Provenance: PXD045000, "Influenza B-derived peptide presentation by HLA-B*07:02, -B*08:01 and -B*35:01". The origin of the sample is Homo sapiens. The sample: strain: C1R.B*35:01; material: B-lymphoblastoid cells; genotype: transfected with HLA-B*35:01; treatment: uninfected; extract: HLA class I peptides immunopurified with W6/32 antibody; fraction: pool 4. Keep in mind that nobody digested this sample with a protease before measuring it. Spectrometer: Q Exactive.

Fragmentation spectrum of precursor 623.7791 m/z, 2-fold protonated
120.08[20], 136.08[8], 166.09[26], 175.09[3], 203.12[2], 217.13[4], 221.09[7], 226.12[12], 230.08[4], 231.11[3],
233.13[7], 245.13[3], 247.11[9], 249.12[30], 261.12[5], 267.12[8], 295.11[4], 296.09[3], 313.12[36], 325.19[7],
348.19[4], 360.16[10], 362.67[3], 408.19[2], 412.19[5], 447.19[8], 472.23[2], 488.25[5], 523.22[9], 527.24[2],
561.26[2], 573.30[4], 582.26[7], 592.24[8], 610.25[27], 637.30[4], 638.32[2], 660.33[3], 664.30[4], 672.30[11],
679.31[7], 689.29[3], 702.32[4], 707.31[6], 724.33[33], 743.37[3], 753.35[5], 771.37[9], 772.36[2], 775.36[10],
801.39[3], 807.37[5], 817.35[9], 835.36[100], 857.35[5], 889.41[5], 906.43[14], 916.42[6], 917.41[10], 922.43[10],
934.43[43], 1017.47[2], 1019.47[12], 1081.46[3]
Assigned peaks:
| m/z | ion |
|---|---|
| 835.36 | b7 |
| 934.43 | b8 |
| 313.12 | y2 |
| 724.33 | y6 |
| 249.12 | y2-64 |
| 610.25 | b5 |
| 166.09 | y1 |
| 906.43 | a8 |
| 226.12 | internal PQ |
| 672.30 | internal PFDSPQ |
| 360.16 | internal PFD |
| 917.41 | b8-17 |
| 922.43 | y8-64 |
| 775.36 | y7-64 |
| 247.11 | internal VM[Oxidation] |
| 523.22 | b4 |
| 817.35 | b7-18 |
| 447.19 | internal PFDS |
| 136.08 | immonium Y |
| 592.24 | b5-18 |
| 582.26 | a5 |
| 679.31 | a6 |
| 325.19 | internal PQV |
| 233.13 | a2 |
| 916.42 | b8-18 |
| 707.31 | b6 |
| 261.12 | b2 |
| 807.37 | a7 |
| 412.19 | y3 |
| 217.13 | internal PF-28 |
| 348.19 | y3-64 |
| 637.30 | y5 |
| 573.30 | y5-64 |
| 295.11 | y2-18 |
| 245.13 | internal PF |
| 689.29 | b6-18 |
| 1081.46 | b9 |
| 660.33 | y6-64 |
| 472.23 | internal PQVM[Oxidation] |
| 1017.47 | b9-64 |
| 408.19 | b3 |
Suggested sequence: YPFDSPQVM[Oxidation]F, 98%
Calculated monoisotopic mass: 1245.5376 Da
Mass error: +4.8 ppm
Protein's organism: Homo sapiens
Observed mass: 1245.544 Da